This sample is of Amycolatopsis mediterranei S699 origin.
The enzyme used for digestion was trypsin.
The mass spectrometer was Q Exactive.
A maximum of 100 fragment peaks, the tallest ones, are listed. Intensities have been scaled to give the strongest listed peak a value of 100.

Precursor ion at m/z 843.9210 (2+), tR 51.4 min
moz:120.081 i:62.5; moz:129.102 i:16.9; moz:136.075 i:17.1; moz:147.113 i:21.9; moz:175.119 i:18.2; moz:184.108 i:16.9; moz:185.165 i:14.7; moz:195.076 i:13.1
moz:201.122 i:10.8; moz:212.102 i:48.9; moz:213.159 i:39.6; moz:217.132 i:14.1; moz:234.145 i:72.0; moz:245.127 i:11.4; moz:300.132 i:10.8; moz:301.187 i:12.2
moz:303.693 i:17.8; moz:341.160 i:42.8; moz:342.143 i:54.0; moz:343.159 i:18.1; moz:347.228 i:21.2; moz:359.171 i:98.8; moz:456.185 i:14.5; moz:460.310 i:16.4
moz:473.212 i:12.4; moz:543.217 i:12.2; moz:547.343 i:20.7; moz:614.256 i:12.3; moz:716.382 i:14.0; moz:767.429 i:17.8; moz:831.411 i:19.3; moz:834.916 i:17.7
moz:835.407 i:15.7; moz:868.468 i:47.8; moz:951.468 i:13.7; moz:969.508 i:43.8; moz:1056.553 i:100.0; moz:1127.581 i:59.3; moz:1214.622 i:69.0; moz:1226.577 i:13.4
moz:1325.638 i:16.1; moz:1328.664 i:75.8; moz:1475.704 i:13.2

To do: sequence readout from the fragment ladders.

Precursor: m/z 843.9210; charge: 2+; neutral mass: 1685.827 Da.

With water plus a proton (19.018) as the starting point, the y ladder from the C-terminus reads:
y1 147.113: +128.095 = K
y2 234.145: +87.032 = S
y3 347.228: +113.083 = L/I
y4 460.310: +113.082 = L/I
y5 547.343: +87.033 = S
y7 767.429: +220.086 = tentatively G + Y, order unknown
y8 868.468: +101.039 = T
y9 969.508: +101.040 = T
y10 1056.553: +87.045 = S
y11 1127.581: +71.028 = A
y12 1214.622: +87.041 = S
y13 1328.664: +114.042 = N
Between the last y ion and the whole peptide (MH+): 358.17 = a gap of unknown composition

For the b series, read from the N-terminus and start from a proton (1.007):
b2 212.102: +211.095 = tentatively N + P, order unknown
b3 359.171: +147.069 = F
b4 473.212: +114.041 = N

The steps fix (211.095 Da)FNSASTT(220.086 Da)SLLSK, where a mass stands for residues that they leave open. L = Leu or Ile.

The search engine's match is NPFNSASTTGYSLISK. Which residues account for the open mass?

NP weighs 211.096, for the gap of 211.095.
GY weighs 220.085, for the gap of 220.086.
The peptide's calculated mass is 1685.826 Da.

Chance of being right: 0.99
Assignments: 120.081 (imm F) | 129.102 (y1-18) | 136.075 (imm Y) | 147.113 (y1) | 184.108 (a2) | 195.076 (b2-17) | 201.122 (internal SL) | 212.102 (b2) | 217.132 (internal PF-28) | 234.145 (y2) | 245.127 (internal PF) | 341.160 (b3-18) | 342.143 (b3-17) | 347.228 (y3) | 359.171 (b3) | 456.185 (b4-17) | 460.310 (y4) | 473.212 (b4) | 543.217 (b5-17) | 547.343 (y5) | 614.256 (b6-17) | 767.429 (y7) | 834.916 (prec-18(2+)) | 835.407 (prec-17(2+)) | 868.468 (y8) | 969.508 (y9) | 1056.553 (y10) | 1127.581 (y11) | 1214.622 (y12) | 1328.664 (y13)